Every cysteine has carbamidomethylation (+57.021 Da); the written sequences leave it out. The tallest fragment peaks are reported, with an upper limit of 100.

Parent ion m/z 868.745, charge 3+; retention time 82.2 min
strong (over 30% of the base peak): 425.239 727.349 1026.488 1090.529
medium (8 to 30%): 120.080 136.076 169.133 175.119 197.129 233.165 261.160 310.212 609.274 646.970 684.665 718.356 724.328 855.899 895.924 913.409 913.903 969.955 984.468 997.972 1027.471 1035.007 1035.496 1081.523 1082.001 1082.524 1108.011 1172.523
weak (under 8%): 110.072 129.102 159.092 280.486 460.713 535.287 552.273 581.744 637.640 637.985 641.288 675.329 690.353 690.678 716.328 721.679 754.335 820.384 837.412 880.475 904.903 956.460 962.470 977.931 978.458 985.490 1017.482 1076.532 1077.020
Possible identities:
1. LFEYGGFPPEANYLFLGDYVDR, carrying a sodium ion in place of a proton (+21.982 Da) at an undetermined site	tentative
Measured neutral mass: 2603.213 Da
Fragment annotation: 120.08: F immonium; 136.08: Y immonium; 175.12: y1; 233.17: a2; 261.16: b2; 552.27: y4; 724.33: y6; 820.38: y7-NH3; 837.41: y7; 895.92: y15(2+); 997.97: y17(2+); 1017.48: y18-H2O(2+); 1026.49: y18(2+); 1108.01: y19(2+); 1172.52: y20(2+)

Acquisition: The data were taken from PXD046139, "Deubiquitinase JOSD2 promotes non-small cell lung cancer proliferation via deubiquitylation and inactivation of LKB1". The biological material was derived from Homo sapiens. Experimental condition: material: cell lysate affinity pull-down. Proteolysis was carried out with trypsin. Fragmentation: HCD; instrument: Q Exactive Plus.